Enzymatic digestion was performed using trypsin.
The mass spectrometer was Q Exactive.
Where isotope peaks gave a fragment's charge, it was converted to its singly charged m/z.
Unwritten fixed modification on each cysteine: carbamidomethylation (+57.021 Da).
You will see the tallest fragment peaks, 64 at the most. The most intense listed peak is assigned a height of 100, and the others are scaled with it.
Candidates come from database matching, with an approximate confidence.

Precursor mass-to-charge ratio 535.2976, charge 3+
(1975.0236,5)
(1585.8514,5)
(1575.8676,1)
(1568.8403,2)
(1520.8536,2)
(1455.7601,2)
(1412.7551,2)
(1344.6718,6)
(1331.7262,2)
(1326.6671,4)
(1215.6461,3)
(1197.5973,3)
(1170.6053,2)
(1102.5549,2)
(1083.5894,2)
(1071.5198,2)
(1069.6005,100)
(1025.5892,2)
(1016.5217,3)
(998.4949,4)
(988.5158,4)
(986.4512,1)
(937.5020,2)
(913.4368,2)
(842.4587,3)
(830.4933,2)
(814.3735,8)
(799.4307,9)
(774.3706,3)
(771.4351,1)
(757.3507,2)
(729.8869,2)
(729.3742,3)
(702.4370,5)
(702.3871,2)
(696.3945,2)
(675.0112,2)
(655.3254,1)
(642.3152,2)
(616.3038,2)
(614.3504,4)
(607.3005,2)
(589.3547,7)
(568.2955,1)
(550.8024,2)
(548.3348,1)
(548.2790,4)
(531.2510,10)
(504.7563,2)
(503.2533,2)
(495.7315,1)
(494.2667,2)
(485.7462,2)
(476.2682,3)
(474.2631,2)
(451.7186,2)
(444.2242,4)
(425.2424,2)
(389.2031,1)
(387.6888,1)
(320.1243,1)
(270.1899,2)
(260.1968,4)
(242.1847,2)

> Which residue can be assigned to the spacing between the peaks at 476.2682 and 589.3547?
The observed gap, 113.0865, agrees with the residue mass of leucine or isoleucine (L/I), 113.0841.

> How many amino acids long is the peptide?
A total of 14 residues.

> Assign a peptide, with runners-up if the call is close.
RDATSKDQLISELK [near certain, 99%]

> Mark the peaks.
y2-H2O = 242.1847 | y2 = 260.1968 | b7²⁺ = 387.6888 | b4 = 444.2242 | b8²⁺ = 451.7186 | y4 = 476.2682 | a5 = 503.2533 | b5 = 531.2510 | y5 = 589.3547 | b6-NH3 = 642.3152 | y6 = 702.4370 | b13²⁺ = 729.3742 | b7-NH3 = 757.3507 | b7 = 774.3706 | y7 = 830.4933 | b9-NH3 = 998.4949 | b12-H2O = 1326.6671 | b12 = 1344.6718

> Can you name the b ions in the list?
b4, b5, b7, b8, b12 and b13.

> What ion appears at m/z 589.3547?
m/z 589.3547 = y5; the last 5 residues (ISELK), charge 1+.